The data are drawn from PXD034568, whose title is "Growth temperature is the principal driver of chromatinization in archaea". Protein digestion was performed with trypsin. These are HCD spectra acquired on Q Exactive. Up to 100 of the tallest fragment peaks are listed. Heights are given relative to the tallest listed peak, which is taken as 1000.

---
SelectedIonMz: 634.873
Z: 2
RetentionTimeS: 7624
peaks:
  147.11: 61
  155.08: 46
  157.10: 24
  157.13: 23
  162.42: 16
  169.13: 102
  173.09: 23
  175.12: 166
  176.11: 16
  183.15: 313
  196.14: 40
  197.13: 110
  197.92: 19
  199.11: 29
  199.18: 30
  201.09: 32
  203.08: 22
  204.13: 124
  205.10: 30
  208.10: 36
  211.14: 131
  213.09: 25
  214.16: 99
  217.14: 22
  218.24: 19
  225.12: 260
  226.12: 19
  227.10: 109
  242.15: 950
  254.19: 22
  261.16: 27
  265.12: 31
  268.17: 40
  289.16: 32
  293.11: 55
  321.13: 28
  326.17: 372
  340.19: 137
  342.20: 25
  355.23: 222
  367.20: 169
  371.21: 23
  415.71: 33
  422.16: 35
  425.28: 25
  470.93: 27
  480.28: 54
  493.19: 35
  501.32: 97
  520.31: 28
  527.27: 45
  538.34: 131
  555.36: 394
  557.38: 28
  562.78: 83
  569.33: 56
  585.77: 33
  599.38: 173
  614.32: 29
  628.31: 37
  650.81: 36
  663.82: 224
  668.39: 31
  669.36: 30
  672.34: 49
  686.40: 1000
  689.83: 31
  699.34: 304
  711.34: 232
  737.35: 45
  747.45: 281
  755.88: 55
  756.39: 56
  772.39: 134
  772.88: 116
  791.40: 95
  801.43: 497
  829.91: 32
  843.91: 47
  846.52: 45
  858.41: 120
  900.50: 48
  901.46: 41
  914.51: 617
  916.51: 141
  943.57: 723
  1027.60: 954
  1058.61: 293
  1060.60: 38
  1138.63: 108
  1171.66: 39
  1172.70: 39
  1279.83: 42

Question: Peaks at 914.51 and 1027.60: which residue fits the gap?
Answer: Delta = 113.09; match: leucine or isoleucine (L/I) (residue mass 113.08).

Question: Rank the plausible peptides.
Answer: IQILDMPGLIR
Probability: 99%
Not ruled out: none close

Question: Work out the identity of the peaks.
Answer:
| m/z | ion |
|---|---|
| 175.12 | y1 |
| 555.36 | y5 |
| 686.40 | y6 |
| 801.43 | y7 |
| 914.51 | y8 |
| 1027.60 | y9 |
| 242.15 | b2 |
| 355.23 | b3 |
| 1138.63 | y10-NH3 |
| 569.33 | y10-H2O(2+) |
| 225.12 | b2-NH3 |
| 214.16 | a2 |
| 155.08 | int PG |
| 268.17 | int PGL |

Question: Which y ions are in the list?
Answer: y1, y5, y6, y7, y8 and y9.

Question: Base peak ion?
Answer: Assignment for m/z 686.40: y6, i.e. the last 6 residues (MPGLIR), charge 1+.

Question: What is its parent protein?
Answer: Small GTP-binding protein domain protein (MMINT_14220, R9T7Q7, Methanomassiliicoccus intestinalis), residues 113 to 123.